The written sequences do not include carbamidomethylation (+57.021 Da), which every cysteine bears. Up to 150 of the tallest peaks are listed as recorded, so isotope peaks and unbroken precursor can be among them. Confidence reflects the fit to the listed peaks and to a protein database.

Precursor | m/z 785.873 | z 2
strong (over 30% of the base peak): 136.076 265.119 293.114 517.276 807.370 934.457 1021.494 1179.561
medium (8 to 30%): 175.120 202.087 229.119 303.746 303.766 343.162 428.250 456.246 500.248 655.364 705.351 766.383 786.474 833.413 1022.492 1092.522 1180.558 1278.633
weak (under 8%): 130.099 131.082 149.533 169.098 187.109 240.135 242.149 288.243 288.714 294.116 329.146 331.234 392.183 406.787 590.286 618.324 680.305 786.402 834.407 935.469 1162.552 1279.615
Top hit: YEVSASTQSTPASSR [99%]
Elemental formula: C64H103N19O27 | Calculated monoisotopic mass: 1569.7271 Da | Backbone bonds with an ion: 10 of 14 | Neutral mass: 1569.731 Da | Order taken from the database: Y1-E2, P11-S14
Annotation: y1 (175.12); y5 (517.28); y6 (618.32); y7 (705.35); y8 (833.41); y9 (934.46); y10 (1021.49); y11 (1092.52); y12 (1179.56); y12^2 (590.29); y13 (1278.63); b2 (293.11); b3 (392.18); y5-NH3 (500.25); a2 (265.12); internal-PA (169.10); internal-VS (187.11); internal-EV (229.12); internal-PASS (343.16); immonium Y (136.08); b2 13C (294.12); y10 13C (1022.49); y12 13C (1180.56)

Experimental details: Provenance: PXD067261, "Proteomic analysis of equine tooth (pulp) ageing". organism=Equus caballus. Experimental condition: material: dental pulp of cheek tooth; extract: guanidine hydrochloride extract. Digest: trypsin. Spectra were acquired on Q Exactive HF.